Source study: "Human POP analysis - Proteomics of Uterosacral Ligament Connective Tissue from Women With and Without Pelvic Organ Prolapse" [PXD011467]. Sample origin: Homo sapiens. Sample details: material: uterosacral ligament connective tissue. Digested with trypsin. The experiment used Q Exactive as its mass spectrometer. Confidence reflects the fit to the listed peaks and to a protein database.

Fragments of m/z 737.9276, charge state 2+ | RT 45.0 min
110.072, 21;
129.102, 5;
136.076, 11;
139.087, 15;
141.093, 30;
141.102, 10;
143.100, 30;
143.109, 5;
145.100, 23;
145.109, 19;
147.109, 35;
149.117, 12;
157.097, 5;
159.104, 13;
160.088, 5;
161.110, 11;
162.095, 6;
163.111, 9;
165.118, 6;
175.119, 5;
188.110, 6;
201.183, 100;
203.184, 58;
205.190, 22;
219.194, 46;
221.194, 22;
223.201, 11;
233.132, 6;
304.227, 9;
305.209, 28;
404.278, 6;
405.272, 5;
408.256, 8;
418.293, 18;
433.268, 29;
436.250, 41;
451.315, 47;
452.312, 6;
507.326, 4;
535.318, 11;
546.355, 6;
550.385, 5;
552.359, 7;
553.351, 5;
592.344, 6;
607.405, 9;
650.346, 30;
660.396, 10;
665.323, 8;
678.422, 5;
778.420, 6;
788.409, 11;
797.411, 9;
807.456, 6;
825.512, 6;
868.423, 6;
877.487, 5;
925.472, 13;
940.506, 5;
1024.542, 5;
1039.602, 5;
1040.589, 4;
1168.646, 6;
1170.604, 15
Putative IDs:
  (+304.21)-MVDFAGVK(+304.21)	confident
Formula: C53[13C]14H111N15[15N]2O17S
Calculated mass: 1473.8475 Da
Mass error: -4.6 ppm
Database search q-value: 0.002
Protein: Catechol O-methyltransferase (COMT, P21964)
Residues: 152-159
Observed mass: 1473.841 Da
Fragment annotation: 305.209 is cleaved tag | 408.256 is a1 | 436.250 is b1 | 451.315 is y1 | 507.326 is a2 | 535.318 is b2 | 550.385 is y2 | 607.405 is y3 | 650.346 is b3 | 797.411 is b4 | 825.512 is y5 | 925.472 is b6 | 1024.542 is b7 | 1039.602 is y7